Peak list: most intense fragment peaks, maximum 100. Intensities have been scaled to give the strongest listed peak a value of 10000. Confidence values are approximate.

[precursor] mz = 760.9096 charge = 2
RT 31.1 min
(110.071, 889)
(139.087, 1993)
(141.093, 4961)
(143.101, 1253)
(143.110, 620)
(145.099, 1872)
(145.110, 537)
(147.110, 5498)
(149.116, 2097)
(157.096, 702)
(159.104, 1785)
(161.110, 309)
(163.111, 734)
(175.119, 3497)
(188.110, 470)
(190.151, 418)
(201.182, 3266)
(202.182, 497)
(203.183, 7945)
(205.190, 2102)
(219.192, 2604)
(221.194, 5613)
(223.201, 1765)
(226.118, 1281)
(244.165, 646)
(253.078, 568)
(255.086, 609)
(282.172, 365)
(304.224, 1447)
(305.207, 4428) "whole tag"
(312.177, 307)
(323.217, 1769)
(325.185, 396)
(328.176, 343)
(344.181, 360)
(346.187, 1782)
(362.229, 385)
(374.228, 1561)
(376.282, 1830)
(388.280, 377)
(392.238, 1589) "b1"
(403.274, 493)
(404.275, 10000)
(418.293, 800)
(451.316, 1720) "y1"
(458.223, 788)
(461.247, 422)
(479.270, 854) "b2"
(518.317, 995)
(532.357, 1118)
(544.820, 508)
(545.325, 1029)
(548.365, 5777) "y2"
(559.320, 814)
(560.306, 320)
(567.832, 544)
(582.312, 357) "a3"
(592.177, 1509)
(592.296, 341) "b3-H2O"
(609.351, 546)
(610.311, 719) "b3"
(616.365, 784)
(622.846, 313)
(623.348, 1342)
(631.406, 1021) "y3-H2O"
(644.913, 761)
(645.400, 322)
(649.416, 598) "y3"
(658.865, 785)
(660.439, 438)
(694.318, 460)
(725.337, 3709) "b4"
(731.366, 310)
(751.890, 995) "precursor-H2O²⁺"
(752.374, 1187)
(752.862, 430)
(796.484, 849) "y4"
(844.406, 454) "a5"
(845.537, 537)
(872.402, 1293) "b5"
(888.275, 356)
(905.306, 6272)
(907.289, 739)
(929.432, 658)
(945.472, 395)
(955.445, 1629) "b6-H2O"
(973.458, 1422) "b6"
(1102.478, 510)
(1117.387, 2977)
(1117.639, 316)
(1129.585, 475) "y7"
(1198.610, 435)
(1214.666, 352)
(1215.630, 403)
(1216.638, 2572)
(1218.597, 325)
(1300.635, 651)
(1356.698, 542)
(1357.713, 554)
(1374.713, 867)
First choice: (itraq8)-SSMDFTPK(itraq8)
Chance of being right: 99%
Monoisotopic mass: 1519.8166 Da
Explained intensity: 20%
Bonds covered: 7 of 7
Precursor neutral mass: 1519.805 Da
Peptide ends: one end was not made by the enzyme

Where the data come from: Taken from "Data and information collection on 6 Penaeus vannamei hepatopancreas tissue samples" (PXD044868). The sample material stems from Penaeus vannamei. Sample conditions: material: hepatopancreas; treatment: white spot syndrome virus infection; time: 12 h post infection. Digestion of the proteins employed trypsin. Data acquired on Q Exactive HF.